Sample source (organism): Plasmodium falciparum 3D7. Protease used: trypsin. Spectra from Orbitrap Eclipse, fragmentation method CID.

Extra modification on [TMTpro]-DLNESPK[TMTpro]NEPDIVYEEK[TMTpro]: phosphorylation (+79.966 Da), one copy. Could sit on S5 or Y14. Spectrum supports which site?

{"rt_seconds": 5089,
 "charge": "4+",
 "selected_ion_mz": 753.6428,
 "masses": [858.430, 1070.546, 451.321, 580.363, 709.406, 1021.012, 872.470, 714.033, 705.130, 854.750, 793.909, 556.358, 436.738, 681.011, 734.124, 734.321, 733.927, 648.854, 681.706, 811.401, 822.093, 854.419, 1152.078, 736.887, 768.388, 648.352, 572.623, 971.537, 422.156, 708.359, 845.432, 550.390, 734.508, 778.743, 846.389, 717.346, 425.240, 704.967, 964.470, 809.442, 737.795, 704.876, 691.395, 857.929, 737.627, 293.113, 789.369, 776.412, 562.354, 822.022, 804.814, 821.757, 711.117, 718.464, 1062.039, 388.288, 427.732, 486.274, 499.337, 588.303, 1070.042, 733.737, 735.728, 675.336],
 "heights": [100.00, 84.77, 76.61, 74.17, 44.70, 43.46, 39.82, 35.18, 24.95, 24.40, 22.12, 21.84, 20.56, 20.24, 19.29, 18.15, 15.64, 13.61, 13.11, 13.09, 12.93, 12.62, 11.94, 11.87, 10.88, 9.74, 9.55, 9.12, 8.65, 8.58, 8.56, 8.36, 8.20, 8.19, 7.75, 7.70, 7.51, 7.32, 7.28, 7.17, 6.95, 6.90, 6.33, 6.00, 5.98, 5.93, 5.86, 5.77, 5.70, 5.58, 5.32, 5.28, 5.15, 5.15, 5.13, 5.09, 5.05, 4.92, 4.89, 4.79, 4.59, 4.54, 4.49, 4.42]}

The residue carrying it is S5: [TMTpro]-DLNES[Phospho]PK[TMTpro]NEPDIVYEEK[TMTpro]. Take b9^2 at 858.430, b12^2 at 1021.012 and b13^2 at 1070.546: this evidence fits S5 and not Y14.

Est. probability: 99%
Interpreted peaks: int YE (293.11), int YEE (422.16), int PDIV (425.24), y4-H2O^2 (427.73), y4^2 (436.74), y1 (451.32), y5^2 (486.27), y2-H2O (562.35), y2 (580.36), int PDIVY (588.30), y8^2 (648.85), y3-H2O (691.40), y3 (709.41), int PDIVYE (717.35), b7^2 (736.89), b4 (776.41), b8^2 (793.91), b9-H3PO4^2 (809.44), int S[Phospho]PK[TMTpro]N (811.40), b5-H3PO4 (845.43), b9^2 (858.43), y4 (872.47), b11^2 (964.47), y5 (971.54), b12^2 (1021.01), b13-NH3^2 (1062.04), b13^2 (1070.55), b14^2 (1152.08)